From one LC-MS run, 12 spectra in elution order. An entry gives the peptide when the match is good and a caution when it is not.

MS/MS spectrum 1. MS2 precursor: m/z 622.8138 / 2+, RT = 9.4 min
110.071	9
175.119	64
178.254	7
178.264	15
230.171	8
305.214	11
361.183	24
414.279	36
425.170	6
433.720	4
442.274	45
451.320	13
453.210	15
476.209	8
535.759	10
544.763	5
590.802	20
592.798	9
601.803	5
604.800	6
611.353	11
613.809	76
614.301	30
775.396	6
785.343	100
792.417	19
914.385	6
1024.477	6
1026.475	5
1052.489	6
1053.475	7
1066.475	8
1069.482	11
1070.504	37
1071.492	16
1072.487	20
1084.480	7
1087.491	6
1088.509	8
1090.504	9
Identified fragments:
mz,ion
175.119,y1
305.214,cleaved tag
453.210,y3
535.759,b6++
613.809,p-H2O++
614.301,p-NH3++
775.396,b4-NH3
792.417,b4
1052.489,b6-H2O
1053.475,b6-NH3
1070.504,b6
Call: [TMTpro]-ERSDYDR 0.40; other 0.60

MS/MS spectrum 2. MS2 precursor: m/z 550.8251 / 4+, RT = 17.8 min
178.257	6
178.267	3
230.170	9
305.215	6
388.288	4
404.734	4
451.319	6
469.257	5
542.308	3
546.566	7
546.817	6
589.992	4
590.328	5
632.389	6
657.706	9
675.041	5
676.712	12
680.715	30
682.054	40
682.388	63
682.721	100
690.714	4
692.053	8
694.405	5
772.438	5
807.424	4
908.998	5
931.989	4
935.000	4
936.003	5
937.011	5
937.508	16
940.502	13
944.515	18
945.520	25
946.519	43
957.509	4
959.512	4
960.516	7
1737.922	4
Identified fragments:
mz,ion
305.215,cleaved tag
404.734,b4++
451.319,y1
469.257,b5++
546.566,p-NH3++++
546.817,p-NH3++++ 13C
632.389,y5++
694.405,y3
937.508,b5
Call: [TMTpro]-ARFEEHK[TMTpro]NEK[TMTpro] 0.90
Share of listed intensity explained: 12%; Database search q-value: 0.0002

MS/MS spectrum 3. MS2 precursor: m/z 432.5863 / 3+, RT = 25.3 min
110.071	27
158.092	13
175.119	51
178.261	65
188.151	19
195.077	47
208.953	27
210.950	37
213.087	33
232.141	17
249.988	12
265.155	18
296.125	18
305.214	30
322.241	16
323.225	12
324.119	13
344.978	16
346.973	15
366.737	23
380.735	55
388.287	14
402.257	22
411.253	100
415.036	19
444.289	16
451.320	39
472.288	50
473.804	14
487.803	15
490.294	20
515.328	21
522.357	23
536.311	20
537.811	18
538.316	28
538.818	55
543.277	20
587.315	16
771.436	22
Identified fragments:
mz,ion
158.092,y1-NH3
175.119,y1
305.214,cleaved tag
323.225,b3++
380.735,b4++
411.253,p-CH4SO+++
472.288,y4-CH4SO
487.803,b6++
515.328,b2-NH3
587.315,y5-CH4SO
771.436,y7-CH4SO
Call: [TMTpro]-RALDLTM[Oxidation]R 0.98
Share of listed intensity explained: 35%; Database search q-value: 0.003

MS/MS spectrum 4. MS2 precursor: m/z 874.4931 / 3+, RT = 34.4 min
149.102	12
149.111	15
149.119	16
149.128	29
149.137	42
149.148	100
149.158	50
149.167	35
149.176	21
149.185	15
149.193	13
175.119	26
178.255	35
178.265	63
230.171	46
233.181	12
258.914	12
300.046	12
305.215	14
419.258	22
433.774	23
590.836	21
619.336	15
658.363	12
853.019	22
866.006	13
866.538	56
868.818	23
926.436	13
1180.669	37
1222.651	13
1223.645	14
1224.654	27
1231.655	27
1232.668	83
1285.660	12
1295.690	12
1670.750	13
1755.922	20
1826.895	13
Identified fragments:
mz,ion
175.119,y1
305.215,cleaved tag
419.258,b1
433.774,y5++
590.836,y8++
619.336,b3
866.538,y5
868.818,p-NH3+++
1180.669,y8
1295.690,y9
1755.922,b10
Call: [TMTpro]-NAEQFK[TMTpro]DQADK[TMTpro]ASTR 0.90
Share of listed intensity explained: 25%; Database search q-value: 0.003

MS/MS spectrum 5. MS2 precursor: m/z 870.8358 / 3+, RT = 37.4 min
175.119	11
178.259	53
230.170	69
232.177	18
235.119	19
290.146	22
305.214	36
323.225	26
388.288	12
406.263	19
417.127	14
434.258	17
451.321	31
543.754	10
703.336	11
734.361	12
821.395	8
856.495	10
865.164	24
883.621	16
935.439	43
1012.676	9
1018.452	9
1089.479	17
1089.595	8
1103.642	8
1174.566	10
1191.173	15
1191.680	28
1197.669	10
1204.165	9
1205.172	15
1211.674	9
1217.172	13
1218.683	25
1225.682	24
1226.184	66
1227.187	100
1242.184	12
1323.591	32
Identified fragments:
mz,ion
305.214,cleaved tag
406.263,b1
451.321,y1
865.164,p-NH3+++
883.621,y2
1012.676,y3
Call: [TMTpro]-TTSTLQREETFEK[TMTpro]K[TMTpro] 0.90
Share of listed intensity explained: 15%; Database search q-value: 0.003

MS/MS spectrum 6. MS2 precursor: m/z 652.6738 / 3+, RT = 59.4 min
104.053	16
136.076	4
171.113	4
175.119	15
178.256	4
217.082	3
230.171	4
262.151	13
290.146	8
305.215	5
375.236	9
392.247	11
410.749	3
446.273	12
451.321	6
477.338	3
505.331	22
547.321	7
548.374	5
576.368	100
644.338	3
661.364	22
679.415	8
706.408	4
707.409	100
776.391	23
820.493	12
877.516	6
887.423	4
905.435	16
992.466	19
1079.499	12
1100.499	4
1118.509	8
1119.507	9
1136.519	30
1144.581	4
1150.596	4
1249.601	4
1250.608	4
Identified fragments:
mz,ion
104.053,immonium M
171.113,LG internal
175.119,y1
217.082,SE internal
262.151,y2
305.215,cleaved tag
375.236,y3
392.247,b1
446.273,y4
477.338,a2
505.331,b2
547.321,y5
548.374,a3
576.368,b3
644.338,y6-NH3
661.364,y6
679.415,a4
707.409,b4
776.391,y7
820.493,b5
877.516,b6
887.423,y8-H2O
905.435,y8
992.466,y9
1079.499,y10
1118.509,y11-H2O
1119.507,y11-H2O 13C
1136.519,y11
1249.601,y12
1250.608,y12 13C
Call: [TMTpro]-SLAMLGSSEDNTALSR 0.99
Share of listed intensity explained: 92%; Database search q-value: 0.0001

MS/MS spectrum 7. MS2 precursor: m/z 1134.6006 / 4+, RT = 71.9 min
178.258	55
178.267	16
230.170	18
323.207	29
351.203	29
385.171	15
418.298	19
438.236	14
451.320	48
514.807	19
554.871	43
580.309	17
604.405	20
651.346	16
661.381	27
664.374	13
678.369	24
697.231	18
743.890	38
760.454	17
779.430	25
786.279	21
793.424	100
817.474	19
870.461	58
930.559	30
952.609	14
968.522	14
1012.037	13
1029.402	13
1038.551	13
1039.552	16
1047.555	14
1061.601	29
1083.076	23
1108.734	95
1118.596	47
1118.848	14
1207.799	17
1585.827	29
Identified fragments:
mz,ion
351.203,VPGP internal
385.171,PASE internal
418.298,b1
438.236,PGPVS internal
451.320,y1
554.871,y4++
604.405,y5++
661.381,b3
760.454,b4
793.424,y17+++
817.474,b5
930.559,b6
1039.552,y25+++
1061.601,b7
1108.734,y4
1118.596,y15++
1207.799,y5
Call: [TMTpro]-IQDVGLMPM[Oxidation]GGMVPGPVSAAAPASEAAEEEDVPK[TMTpro]QK[TMTpro] 0.45; [TMTpro]-IQDVGLMPMGGM[Oxidation]VPGPVSAAAPASEAAEEEDVPK[TMTpro]QK[TMTpro] 0.45; other 0.10

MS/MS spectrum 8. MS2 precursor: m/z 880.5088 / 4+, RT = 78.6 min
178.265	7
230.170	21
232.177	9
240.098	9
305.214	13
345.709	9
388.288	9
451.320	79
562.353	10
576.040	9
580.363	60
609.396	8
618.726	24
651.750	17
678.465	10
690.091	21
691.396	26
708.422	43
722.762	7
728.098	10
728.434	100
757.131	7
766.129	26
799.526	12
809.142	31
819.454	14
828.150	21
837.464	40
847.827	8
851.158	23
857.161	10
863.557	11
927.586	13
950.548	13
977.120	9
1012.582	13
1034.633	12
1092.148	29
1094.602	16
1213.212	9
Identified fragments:
mz,ion
305.214,cleaved tag
345.709,y3-H2O++
451.320,y1
562.353,y2-H2O
576.040,b7+++
580.363,y2
618.726,b8+++
651.750,b9+++
678.465,b4++
690.091,b10+++
691.396,y3-NH3
708.422,y3
728.434,b11+++
766.129,b12+++
799.526,b6++
809.142,b13+++
819.454,y4-H2O
828.150,b14+++
837.464,y4
857.161,b15+++
863.557,b7++
927.586,b8++
950.548,y5
977.120,b9++
1034.633,b10++
1092.148,b11++
1094.602,y7
1213.212,b13++
Call: [TMTpro]-SK[TMTpro]VK[TMTpro]LEQQVDDLEGSLEQEK[TMTpro] 0.99
Share of listed intensity explained: 84%; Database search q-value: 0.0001

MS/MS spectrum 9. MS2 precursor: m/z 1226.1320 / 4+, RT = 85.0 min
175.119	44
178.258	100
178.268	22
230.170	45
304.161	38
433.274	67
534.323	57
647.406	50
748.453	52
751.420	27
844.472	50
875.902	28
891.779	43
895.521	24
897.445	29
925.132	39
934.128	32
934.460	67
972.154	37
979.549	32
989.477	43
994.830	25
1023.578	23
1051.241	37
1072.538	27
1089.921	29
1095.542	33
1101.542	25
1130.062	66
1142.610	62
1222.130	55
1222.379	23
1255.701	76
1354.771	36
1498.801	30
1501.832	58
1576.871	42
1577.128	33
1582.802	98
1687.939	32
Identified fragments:
mz,ion
175.119,y1
304.161,y2
433.274,b1
534.323,b2
647.406,b3
748.453,b4
751.420,y9++
844.472,y11++
875.902,b12++
895.521,b5
934.128,b22+++
934.460,b22+++ 13C
979.549,y5
989.477,b14++
1023.578,b6
1051.241,y25+++
1130.062,b17++
1142.610,y6
1255.701,y7
1354.771,y8
1501.832,y9
1687.939,y11
Call: [TMTpro]-QTITFQEC[Carbamidomethyl]AHDDARPALPSTQQLSVDSVFVLYNK[TMTpro]EER 0.99
Share of listed intensity explained: 58%; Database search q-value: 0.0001

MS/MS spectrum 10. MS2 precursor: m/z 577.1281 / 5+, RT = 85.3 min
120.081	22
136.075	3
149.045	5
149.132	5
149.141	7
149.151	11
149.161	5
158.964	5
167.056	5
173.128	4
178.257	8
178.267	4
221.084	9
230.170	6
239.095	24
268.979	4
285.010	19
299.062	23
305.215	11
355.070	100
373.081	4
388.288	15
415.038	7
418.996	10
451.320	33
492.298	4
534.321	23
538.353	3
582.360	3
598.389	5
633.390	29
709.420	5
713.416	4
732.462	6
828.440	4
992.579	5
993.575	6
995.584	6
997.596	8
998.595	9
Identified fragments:
mz,ion
120.081,immonium F
305.215,cleaved tag
451.320,y1
534.321,b3
598.389,y2
633.390,b4
709.420,EFK[TMTpro] internal
713.416,y3
732.462,b5
828.440,y4
Call: [TMTpro]-GTAVVNGEFK[TMTpro]ELSLDDFK[TMTpro] 0.90
Share of listed intensity explained: 30%; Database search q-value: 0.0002

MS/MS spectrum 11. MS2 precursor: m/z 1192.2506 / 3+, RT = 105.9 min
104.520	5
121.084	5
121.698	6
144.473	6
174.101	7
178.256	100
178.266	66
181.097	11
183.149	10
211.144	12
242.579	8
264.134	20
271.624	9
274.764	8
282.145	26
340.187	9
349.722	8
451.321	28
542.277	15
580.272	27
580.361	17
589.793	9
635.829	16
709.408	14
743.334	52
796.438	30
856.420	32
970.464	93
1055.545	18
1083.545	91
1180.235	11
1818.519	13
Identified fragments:
mz,ion
183.149,IP-CO internal
211.144,IP internal
340.187,PLE internal
451.321,y1
580.272,b2
580.361,y2
709.408,y3
743.334,b3
796.438,y4
856.420,b4
970.464,b5
1055.545,a6
1083.545,b6
Call: [TMTpro]-C[Carbamidomethyl]DYINIPTTVFTPLEYGC[Carbamidomethyl]C[Carbamidomethyl]GLSEEK[TMTpro] 0.90
Share of listed intensity explained: 55%; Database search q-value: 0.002

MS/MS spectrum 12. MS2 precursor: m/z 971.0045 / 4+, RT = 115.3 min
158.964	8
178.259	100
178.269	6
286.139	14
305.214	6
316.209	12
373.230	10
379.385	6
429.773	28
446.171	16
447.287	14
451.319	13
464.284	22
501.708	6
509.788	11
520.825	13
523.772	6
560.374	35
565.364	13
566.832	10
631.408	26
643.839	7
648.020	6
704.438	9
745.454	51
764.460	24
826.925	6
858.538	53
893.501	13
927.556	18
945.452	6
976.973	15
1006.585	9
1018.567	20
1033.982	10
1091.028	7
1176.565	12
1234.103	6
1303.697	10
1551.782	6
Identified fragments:
mz,ion
286.139,IGD internal
305.214,cleaved tag
446.171,C[Carbamidomethyl]IGD internal
447.287,b2
451.319,y1
560.374,b3
565.364,y2
631.408,b4
745.454,b5
764.460,y4
858.538,b6
893.501,y5
1006.585,y6
1018.567,b7
1033.982,y16++
1176.565,y19++
1303.697,b10
Call: [TMTpro]-AAIANLC[Carbamidomethyl]IGDLITAIDGEDTSSMTHLEAQNK[TMTpro] 0.90
Share of listed intensity explained: 51%; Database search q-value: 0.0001

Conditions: The material is from Mus musculus. The study asks how mutant CHCHD10 drives metabolic rewiring and the mitochondrial integrated stress response in the heart before bioenergetic failure. Heart tissue from CHCHD10 knock-in mutant mice and wild-type controls was profiled by proteomics. Peptides were generated by digestion with trypsin. Recorded with HCD fragmentation (instrument: Orbitrap Fusion Lumos).